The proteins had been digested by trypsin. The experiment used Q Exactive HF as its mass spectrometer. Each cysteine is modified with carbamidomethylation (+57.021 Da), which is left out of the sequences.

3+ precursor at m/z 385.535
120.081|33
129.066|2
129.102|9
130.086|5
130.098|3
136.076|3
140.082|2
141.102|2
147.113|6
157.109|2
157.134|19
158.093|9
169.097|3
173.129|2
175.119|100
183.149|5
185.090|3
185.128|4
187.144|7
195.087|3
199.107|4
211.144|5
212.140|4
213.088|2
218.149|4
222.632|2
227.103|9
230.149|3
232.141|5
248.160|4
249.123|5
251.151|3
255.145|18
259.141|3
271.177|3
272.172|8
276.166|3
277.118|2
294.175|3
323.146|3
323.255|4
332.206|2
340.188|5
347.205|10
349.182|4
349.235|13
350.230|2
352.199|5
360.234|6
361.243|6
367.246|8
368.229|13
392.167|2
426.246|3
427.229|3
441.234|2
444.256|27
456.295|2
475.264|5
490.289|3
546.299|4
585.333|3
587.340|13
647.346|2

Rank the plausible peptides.
TIHGQSSPATR
Est. probability: 0.99

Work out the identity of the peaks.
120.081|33 ?
129.066|2 ?
129.102|9 ?
130.086|5 ?
130.098|3 ?
136.076|3 ?
140.082|2 ?
141.102|2 ?
147.113|6 ?
157.109|2 y1-H2O
157.134|19 ?
158.093|9 y1-NH3
169.097|3 ?
173.129|2 ?
175.119|100 y1
183.149|5 ?
185.090|3 ?
185.128|4 ?
187.144|7 a2
195.087|3 ?
199.107|4 ?
211.144|5 ?
212.140|4 ?
213.088|2 ?
218.149|4 ?
222.632|2 y4++
227.103|9 ?
230.149|3 ?
232.141|5 ?
248.160|4 ?
249.123|5 ?
251.151|3 ?
255.145|18 ?
259.141|3 y2-NH3
271.177|3 ?
272.172|8 ?
276.166|3 y2
277.118|2 ?
294.175|3 ?
323.146|3 internal-HGQ
323.255|4 ?
332.206|2 ?
340.188|5 ?
347.205|10 y3
349.182|4 ?
349.235|13 ?
350.230|2 ?
352.199|5 b3
360.234|6 ?
361.243|6 ?
367.246|8 ?
368.229|13 ?
392.167|2 ?
426.246|3 y4-H2O
427.229|3 y4-NH3
441.234|2 ?
444.256|27 y4
456.295|2 ?
475.264|5 ?
490.289|3 ?
546.299|4 ?
585.333|3 ?
587.340|13 ?
647.346|2 ?